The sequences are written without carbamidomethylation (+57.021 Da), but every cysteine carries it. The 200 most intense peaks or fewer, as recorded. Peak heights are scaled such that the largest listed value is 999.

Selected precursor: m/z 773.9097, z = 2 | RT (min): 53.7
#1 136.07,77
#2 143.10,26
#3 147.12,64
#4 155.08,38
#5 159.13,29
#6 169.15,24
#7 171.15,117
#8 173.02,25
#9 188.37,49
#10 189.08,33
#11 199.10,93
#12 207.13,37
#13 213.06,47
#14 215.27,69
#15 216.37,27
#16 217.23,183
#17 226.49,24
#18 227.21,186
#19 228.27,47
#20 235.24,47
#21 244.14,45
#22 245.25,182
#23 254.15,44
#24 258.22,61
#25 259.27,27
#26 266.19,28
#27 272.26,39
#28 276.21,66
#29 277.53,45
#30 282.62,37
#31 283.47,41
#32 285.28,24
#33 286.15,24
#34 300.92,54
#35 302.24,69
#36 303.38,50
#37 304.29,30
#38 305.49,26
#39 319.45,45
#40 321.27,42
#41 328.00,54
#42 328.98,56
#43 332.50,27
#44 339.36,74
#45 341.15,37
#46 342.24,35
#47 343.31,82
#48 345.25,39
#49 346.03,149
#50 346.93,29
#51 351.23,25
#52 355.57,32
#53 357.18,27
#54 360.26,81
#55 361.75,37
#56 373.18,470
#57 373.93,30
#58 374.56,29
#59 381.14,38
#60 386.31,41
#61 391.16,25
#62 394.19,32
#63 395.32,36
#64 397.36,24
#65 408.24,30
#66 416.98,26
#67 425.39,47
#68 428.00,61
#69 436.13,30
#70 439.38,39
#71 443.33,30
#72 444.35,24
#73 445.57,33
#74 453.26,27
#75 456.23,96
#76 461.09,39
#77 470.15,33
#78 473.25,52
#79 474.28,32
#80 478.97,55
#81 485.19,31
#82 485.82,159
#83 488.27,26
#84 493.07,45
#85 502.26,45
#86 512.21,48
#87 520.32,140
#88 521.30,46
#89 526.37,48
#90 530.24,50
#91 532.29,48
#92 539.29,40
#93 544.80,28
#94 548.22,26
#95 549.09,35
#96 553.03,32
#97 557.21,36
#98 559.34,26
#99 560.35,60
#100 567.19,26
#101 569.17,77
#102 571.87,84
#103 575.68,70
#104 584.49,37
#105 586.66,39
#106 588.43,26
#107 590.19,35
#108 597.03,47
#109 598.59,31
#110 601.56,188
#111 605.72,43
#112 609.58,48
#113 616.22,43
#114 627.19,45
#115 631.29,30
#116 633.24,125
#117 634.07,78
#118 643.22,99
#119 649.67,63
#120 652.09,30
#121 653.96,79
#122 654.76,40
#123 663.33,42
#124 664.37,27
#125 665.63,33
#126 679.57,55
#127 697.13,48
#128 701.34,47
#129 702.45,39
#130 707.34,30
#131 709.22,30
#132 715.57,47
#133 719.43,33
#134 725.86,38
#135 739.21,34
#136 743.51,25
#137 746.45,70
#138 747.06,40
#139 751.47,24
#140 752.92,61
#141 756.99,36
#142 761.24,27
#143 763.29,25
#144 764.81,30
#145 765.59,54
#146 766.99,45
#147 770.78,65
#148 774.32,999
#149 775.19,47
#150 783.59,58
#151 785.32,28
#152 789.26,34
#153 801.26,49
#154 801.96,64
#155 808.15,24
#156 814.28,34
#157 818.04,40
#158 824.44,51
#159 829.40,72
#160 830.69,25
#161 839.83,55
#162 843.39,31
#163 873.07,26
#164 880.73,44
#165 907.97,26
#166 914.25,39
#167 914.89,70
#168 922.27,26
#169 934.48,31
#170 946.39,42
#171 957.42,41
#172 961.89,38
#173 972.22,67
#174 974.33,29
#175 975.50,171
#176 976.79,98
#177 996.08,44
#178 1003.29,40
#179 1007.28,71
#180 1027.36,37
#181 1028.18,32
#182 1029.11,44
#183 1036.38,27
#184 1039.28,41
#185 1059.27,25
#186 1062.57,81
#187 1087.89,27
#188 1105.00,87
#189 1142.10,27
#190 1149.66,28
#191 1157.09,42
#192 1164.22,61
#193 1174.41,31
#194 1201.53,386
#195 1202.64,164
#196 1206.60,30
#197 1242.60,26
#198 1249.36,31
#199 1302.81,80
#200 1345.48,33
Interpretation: FPTPESAALLFPEK - 99%
Mods: none
Formula: C74H111N15O21
Precursor error: -2.0 ppm
Bond coverage: 10 of 13
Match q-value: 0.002
Source protein: DEP domain-containing protein 1B (DEPDC1B, Q8WUY9)
Location: 489-502
Order taken from the database: F1-P2, S6-A8
Annotation:
147.12  y1+
217.23  a2+
227.21  b2-H2O+
245.25  b2+
276.21  y2+
328.00  b3-H2O+
346.03  b3+
373.18  y3+
443.33  b4+
502.26  y4-H2O+
520.32  y4+
521.30  y4+ 13C
601.56  y11++
631.29  a6+
633.24  y5+
746.45  y6+
801.26  b8+
975.50  y9+
1201.53  y11+
1202.64  y11+ 13C
1302.81  y12+

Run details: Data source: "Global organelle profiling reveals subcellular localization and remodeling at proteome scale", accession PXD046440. The study's record names Homo sapiens and Human coronavirus OC43. Sample conditions: strain: HEK293; material: cells. Enzymatic digestion was performed using trypsin. Recorded with HCD fragmentation (instrument: Orbitrap Fusion Lumos). Fragment m/z values are accurate only to about 0.5.